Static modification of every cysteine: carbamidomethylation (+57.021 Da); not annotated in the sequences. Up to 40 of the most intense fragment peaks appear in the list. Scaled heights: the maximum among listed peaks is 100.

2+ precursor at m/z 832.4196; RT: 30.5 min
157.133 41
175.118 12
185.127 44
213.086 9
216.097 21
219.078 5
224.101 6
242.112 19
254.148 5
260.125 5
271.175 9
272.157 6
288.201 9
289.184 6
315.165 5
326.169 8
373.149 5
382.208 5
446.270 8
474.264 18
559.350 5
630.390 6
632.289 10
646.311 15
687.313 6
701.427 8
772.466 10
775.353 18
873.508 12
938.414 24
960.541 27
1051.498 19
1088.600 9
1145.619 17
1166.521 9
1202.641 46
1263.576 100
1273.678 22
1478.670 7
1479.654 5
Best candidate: ATSMAGGQSTAAALSLAR (0.90)
Theoretical neutral mass: 1662.8359 Da | Matched intensity: 35% | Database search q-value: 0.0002
Ion assignments:
157.133 41 ?
175.118 12 y1
185.127 44 ?
213.086 9 ?
216.097 21 ?
219.078 5 ?
224.101 6 ?
242.112 19 b3-H2O
254.148 5 ?
260.125 5 b3
271.175 9 ?
272.157 6 ?
288.201 9 ?
289.184 6 ?
315.165 5 internal-TAAA
326.169 8 ?
373.149 5 b4-H2O
382.208 5 ?
446.270 8 y4
474.264 18 ?
559.350 5 y5
630.390 6 y6
632.289 10 ?
646.311 15 ?
687.313 6 ?
701.427 8 y7
772.466 10 y8
775.353 18 ?
873.508 12 y9
938.414 24 ?
960.541 27 y10
1051.498 19 ?
1088.600 9 y11
1145.619 17 y12
1166.521 9 ?
1202.641 46 y13
1263.576 100 ?
1273.678 22 y14
1478.670 7 ?
1479.654 5 ?
Probable second peptide in the scan: ALSQPDLYEGDGELR, charge 2, m/z 831.91; its peaks: b2 185.127, b3 272.157, y2 288.201, y4 474.264, y6 646.311, y7 775.353, y8 938.414, y9 1051.498, y10 1166.521, y11 1263.576, y13 1478.670

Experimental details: Conditions of this sample: organism: human gut metagenome; material: feces (ex vivo cultured gut microbiota). Proteins were proteolysed with trypsin. Precursors were fragmented using HCD; instrument: Orbitrap Exploris 480.